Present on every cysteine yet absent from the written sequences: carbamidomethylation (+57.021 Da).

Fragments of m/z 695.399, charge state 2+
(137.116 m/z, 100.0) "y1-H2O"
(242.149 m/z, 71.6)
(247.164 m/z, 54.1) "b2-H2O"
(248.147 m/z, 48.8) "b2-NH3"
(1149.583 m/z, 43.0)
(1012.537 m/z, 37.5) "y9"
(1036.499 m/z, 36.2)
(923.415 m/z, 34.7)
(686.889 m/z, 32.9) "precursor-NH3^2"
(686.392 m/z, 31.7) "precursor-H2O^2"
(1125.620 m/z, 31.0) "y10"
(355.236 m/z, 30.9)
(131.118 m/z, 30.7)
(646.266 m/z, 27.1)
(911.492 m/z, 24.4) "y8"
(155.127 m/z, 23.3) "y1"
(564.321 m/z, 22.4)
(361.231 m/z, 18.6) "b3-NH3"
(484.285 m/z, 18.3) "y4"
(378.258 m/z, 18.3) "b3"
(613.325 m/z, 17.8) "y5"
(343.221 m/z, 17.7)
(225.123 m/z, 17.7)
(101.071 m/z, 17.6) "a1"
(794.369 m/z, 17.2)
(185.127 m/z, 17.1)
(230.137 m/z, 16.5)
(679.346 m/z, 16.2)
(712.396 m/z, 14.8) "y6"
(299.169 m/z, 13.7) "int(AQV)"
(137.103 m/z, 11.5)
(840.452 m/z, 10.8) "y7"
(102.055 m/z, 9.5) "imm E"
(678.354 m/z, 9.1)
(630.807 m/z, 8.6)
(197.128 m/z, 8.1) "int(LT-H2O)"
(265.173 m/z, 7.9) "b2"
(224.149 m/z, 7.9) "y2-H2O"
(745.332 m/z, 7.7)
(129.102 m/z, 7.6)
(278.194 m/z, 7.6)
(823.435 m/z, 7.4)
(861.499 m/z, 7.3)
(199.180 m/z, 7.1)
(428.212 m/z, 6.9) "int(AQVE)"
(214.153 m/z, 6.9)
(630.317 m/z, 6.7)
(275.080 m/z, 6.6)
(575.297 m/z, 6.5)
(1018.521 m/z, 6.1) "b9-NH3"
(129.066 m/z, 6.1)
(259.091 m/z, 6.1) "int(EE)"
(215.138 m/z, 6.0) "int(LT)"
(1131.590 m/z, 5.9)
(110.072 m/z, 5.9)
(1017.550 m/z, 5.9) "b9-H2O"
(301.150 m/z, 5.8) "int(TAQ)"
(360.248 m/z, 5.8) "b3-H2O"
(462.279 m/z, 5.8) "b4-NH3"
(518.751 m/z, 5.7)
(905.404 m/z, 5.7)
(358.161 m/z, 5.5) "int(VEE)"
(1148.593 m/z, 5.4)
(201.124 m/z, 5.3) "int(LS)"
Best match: QK[Label:13C(6)15N(2)]LTAQVEELSK[Label:13C(6)15N(2)]
Confidence: very strong
Share of listed intensity explained: 53%; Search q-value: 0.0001; Residues whose order the peaks leave open: Q1-K2, E9-S11

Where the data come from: The sample was obtained from Homo sapiens. Recorded for this sample: strain: HEK293T; material: nuclear extract pull-down; extract: mononucleosome pull-down, in-gel digest; bait: H2AK119ub1 mononucleosome and unmodified H2A mononucleosome mixed. Cleavage enzyme: trypsin. The instrument was Q Exactive, and the fragmentation method was HCD.